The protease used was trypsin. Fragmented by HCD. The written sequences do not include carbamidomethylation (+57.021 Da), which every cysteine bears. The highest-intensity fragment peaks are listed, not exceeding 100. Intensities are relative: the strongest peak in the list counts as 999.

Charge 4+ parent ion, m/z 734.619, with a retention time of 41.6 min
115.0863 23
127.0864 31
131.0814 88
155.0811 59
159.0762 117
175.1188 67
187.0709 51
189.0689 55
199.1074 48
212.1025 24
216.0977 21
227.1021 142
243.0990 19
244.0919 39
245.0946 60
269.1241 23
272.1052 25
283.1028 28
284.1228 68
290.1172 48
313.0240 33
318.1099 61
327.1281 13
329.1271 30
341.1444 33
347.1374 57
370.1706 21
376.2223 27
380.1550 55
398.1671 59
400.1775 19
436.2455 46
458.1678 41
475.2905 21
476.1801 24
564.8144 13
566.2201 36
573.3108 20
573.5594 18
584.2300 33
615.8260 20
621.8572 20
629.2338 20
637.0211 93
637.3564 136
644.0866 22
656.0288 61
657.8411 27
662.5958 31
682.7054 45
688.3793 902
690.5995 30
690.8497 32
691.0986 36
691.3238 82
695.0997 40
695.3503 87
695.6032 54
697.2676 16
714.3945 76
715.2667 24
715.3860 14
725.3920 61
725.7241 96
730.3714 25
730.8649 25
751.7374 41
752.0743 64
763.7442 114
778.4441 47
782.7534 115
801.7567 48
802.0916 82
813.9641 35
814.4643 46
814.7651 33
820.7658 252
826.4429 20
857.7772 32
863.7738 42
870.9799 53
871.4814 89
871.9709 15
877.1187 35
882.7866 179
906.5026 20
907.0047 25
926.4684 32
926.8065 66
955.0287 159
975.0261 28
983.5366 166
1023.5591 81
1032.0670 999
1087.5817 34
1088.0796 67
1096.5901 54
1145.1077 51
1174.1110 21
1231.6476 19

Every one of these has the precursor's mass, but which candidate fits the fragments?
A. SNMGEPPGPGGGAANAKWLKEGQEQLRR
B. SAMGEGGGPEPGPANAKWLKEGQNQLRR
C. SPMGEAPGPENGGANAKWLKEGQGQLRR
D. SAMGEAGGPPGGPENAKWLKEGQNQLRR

B, sequence SAMGEGGGPEPGPANAKWLKEGQNQLRR. b and y ions matched: 1 for A, 29 for B, 3 for C and 17 for D.

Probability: 99%
Peak labels: 175.1188 -> y1+ | 814.4643 -> y6+ | 871.4814 -> y7+ | 436.2455 -> y7++ | 564.8144 -> y9++ | 714.3945 -> y11++ | 778.4441 -> y12++ | 813.9641 -> y13++ | 870.9799 -> y14++ | 906.5026 -> y15++ | 955.0287 -> y16++ | 637.0211 -> y16+++ | 983.5366 -> y17++ | 656.0288 -> y17+++ | 1032.0670 -> y18++ | 688.3793 -> y18+++ | 1096.5901 -> y19++ | 1145.1077 -> y20++ | 763.7442 -> y20+++ | 782.7534 -> y21+++ | 801.7567 -> y22+++ | 820.7658 -> y23+++ | 863.7738 -> y24+++ | 882.7866 -> y25+++ | 926.4684 -> y26+++ | 695.0997 -> y26++++ | 159.0762 -> b2+ | 290.1172 -> b3+ | 347.1374 -> b4+ | 476.1801 -> b5+ | 975.0261 -> y17-NH3++ | 1023.5591 -> y18-NH3++ | 1087.5817 -> y19-H2O++ | 1088.0796 -> y19-NH3++ | 272.1052 -> b3-H2O+ | 329.1271 -> b4-H2O+ | 458.1678 -> b5-H2O+ | 629.2338 -> b8-H2O+ | 131.0814 -> a2+ | 127.0864 -> internal-GP-CO | 155.0811 -> internal-GP | 187.0709 -> internal-GE | 189.0689 -> internal-MG | 199.1074 -> internal-PE-CO | 212.1025 -> internal-GGP | 227.1021 -> internal-PE | 244.0919 -> internal-GEG | 269.1241 -> internal-GGGP | 284.1228 -> internal-GPE | 318.1099 -> internal-MGE | 341.1444 -> internal-GGPE | 637.3564 -> y16+++ 13C | 695.3503 -> y26++++ 13C | 695.6032 -> y26++++ 13C2 | 802.0916 -> y22+++ 13C | 907.0047 -> y15++ 13C | 926.8065 -> y26+++ 13C